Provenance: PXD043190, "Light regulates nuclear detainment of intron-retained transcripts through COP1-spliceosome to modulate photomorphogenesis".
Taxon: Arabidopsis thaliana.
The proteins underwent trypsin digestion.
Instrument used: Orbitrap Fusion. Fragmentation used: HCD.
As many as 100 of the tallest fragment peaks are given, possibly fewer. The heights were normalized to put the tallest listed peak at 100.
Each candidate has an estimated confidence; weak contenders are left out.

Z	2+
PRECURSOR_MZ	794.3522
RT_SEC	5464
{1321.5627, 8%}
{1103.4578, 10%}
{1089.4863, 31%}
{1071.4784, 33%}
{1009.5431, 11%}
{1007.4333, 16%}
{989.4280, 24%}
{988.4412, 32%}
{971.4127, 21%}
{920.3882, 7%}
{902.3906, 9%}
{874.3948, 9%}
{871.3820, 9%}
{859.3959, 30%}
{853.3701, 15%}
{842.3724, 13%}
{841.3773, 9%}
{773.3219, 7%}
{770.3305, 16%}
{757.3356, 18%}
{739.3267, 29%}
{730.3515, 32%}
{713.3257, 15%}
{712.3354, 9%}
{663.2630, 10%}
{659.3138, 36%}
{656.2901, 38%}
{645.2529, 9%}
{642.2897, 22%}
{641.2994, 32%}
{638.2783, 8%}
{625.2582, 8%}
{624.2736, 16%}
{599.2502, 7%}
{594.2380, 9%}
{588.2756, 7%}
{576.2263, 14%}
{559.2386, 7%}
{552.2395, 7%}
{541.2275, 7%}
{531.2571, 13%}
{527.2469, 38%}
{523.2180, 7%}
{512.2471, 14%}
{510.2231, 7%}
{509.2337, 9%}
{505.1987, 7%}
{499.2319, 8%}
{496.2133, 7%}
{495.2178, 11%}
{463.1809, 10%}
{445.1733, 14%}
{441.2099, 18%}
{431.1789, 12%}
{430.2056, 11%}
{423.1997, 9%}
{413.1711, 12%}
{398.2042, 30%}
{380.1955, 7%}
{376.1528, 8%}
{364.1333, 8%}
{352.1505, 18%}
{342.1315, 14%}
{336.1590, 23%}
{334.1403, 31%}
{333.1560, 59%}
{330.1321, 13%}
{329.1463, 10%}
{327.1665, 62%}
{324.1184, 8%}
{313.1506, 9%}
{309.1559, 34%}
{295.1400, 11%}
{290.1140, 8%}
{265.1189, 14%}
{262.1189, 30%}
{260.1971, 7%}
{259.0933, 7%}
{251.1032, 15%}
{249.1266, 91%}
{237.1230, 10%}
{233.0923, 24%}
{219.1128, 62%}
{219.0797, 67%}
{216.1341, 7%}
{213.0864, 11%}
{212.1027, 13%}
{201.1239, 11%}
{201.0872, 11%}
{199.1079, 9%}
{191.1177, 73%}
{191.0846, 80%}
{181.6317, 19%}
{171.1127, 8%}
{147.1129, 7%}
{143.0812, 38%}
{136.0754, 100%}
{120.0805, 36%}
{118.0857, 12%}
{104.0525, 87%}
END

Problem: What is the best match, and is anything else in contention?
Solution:
#1 AFNPTQAEETYSMV (confidence 99%)

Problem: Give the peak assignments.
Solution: 136.0754 = immonium Y, 249.1266 = y2, 104.0525 = immonium M, 191.0846 = int(SM-28), 191.1177 = a2, 219.0797 = int(SM), 327.1665 = int(PTQ), 219.1128 = b2, 333.1560 = b3, 527.2469 = int(PTQAE), 656.2901 = int(PTQAEE), 120.0805 = immonium F, 659.3138 = b6, 309.1559 = int(PTQ-18), 1071.4784 = b10-18, 730.3515 = b7, 641.2994 = b6-18, 988.4412 = b9, 334.1403 = int(TYS-18), 1089.4863 = b10, 398.2042 = int(PTQA), 262.1189 = int(FN), 859.3959 = b8, 233.0923 = int(YS-18), 336.1590 = y3, 642.2897 = b6-17, 971.4127 = b9-17, 441.2099 = int(NPTQ), 352.1505 = int(TYS), 713.3257 = b7-17, 251.1032 = int(YS), 265.1189 = int(TY), 330.1321 = int(AEE), 842.3724 = b8-17, 531.2571 = b5, 212.1027 = int(NP), 118.0857 = y1, 431.1789 = int(AEET), 201.0872 = int(AE), 295.1400 = int(NPT-18), 430.2056 = b4, 237.1230 = int(TY-28), 329.1463 = int(QAE), 841.3773 = b8-18, 712.3354 = b7-18, 199.1079 = int(PT), 313.1506 = int(NPT), 171.1127 = int(PT-28), 1321.5627 = b12-18, 259.0933 = int(EE)

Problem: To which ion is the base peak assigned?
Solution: m/z 136.0754 is labelled immonium Y, which refers to the immonium ion of tyrosine.

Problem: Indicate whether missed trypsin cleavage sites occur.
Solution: Zero.